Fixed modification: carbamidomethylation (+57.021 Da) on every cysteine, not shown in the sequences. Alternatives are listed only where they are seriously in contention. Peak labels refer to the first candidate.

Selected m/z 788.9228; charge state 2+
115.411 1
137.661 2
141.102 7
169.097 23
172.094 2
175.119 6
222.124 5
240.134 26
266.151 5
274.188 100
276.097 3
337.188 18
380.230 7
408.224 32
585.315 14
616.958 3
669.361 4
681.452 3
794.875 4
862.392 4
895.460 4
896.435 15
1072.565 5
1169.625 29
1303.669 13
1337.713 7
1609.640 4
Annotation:
  141.10 a2
  169.10 b2
  175.12 y1
  222.12 b3-H2O
  240.13 b3
  266.15 int(PAP)
  274.19 y2
  337.19 b4
  380.23 a5
  408.22 b5
  585.32 y11^2
  669.36 y13^2
  1072.57 y10
  1169.63 y11
  1303.67 b14
  1337.71 y13
What it could be:
  APAPAPPGTVTQ[Deamidated]VDVR, high, 90%
Modified residues: deamidation on Q12
Molecular formula: C69H113N19O23
Calculated monoisotopic mass: 1575.8257 Da
Mass error: +3.4 ppm
Protein: Epidermal growth factor receptor kinase substrate 8 (EPS8, Q12929)
Location: 215-230
Organism: Homo sapiens
Precursor neutral mass: 1575.831 Da
Order not fixed by the main ion series: A1-P2, P7-D14

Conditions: Source organism: Homo sapiens. The digestion used trypsin. The data were collected using HCD fragmentation.